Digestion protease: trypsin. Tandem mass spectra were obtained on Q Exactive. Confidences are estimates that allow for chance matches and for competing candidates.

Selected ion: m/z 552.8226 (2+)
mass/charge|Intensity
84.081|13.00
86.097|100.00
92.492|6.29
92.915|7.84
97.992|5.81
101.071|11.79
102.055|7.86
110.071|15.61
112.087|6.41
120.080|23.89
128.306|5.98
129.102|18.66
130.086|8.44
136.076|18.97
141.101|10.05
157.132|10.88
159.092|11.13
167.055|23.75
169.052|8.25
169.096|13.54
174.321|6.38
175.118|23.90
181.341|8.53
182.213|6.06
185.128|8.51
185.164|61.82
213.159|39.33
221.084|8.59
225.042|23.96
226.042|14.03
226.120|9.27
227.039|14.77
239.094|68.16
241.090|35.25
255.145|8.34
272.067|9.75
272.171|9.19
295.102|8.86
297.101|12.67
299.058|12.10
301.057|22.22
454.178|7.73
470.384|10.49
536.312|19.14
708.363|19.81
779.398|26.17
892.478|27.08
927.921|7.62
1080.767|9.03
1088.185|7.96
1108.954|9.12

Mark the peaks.
175.12 is y1 +R | 536.31 is y4 +TLF | 708.36 is y6 +GD | 779.40 is y7 +A | 892.48 is y8 +L | 213.16 is b2 +LV | 185.16 is a2 | 86.10 is imm(L/I) | 112.09 is imm(R-NH3) | 120.08 is imm(F)

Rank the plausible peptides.
1. LVLAGDTLFR, 0.99

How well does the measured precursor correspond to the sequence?
Theoretical m/z 552.8242; mass error -2.9 ppm.